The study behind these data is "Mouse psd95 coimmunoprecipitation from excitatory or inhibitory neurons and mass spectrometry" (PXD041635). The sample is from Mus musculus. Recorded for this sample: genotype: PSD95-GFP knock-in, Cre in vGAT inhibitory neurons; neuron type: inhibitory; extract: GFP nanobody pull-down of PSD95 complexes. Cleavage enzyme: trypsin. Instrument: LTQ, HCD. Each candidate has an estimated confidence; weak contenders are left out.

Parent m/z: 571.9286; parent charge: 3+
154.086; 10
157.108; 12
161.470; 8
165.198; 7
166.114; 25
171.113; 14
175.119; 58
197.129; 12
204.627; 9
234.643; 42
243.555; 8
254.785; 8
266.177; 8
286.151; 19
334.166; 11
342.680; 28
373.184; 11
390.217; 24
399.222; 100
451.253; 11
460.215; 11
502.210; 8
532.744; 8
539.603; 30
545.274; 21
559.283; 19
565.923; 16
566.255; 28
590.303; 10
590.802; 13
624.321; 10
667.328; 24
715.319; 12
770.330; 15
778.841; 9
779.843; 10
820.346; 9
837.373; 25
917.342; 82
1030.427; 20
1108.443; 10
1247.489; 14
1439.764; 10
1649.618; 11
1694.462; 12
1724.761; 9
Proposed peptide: RESSVY[+79.9663]DISEHRR (good, 95%)
PTMs: phosphorylation on Y6
Theoretical neutral mass: 1712.7632 Da
Precursor error: +0.5 ppm
Explained intensity: 64%
Protein: Glutamate receptor ionotropic, NMDA 2B (Grin2b, Q01097)
Taxon: Mus musculus
Measured neutral mass: 1712.764 Da
Order not fixed by the main ion series: R1-E2, Y6-D7, S9-E10
Peak identities: 175.119: y1; 166.114: y2^2; 234.643: y3^2; 342.680: y5^2; 399.222: y6^2; 286.151: b2; 373.184: b3; 460.215: b4; 559.283: b5; 917.342: b7; 1030.427: b8; 770.330: b12^2; 157.108: y1-H2O; 451.253: y3-NH3; 667.328: y5-NH3; 334.166: y5-NH3^2; 390.217: y6-H2O^2; 565.923: precursor-H2O^3; 566.255: precursor-NH3^3